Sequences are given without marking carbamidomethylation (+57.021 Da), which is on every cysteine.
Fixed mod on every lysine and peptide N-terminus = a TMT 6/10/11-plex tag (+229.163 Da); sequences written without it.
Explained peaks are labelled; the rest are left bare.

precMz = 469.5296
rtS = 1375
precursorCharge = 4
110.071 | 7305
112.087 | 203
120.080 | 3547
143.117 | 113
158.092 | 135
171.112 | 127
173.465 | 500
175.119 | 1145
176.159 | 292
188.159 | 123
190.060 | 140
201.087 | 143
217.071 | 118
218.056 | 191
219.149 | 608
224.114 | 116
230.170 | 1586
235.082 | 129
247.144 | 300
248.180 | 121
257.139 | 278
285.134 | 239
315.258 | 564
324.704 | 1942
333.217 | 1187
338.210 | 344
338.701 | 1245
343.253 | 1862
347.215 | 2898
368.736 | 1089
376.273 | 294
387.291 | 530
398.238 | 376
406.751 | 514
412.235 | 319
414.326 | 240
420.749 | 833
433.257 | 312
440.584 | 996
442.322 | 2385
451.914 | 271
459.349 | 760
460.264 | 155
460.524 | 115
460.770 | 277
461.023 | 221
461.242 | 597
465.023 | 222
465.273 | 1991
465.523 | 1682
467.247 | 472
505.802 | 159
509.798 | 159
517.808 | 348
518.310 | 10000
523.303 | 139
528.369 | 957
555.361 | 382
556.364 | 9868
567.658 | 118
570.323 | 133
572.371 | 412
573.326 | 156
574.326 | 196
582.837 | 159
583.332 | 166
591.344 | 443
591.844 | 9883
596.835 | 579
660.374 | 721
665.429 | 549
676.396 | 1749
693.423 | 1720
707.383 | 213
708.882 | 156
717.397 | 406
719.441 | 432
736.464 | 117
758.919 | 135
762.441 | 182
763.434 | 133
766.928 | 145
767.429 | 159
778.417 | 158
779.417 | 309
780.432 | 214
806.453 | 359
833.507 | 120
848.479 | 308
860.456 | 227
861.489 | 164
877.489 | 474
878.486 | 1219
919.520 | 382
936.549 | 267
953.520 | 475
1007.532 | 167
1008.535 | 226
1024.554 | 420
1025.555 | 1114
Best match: unassigned
Neutral mass: 1874.089 Da

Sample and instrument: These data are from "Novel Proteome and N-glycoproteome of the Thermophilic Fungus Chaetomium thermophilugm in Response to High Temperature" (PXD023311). In terms of species, the sample is from Thermochaetoides thermophila. Sample conditions: strain: CGMCC 3.17990; material: mycelium; medium: CCM medium; time: 3 days growth; temperature: 30, 50 and 55 °C mixed in one TMT set; fraction: 15. Peptides were produced with trypsin as the protease. The instrument in this experiment was Q Exactive Plus; ions were fragmented by HCD.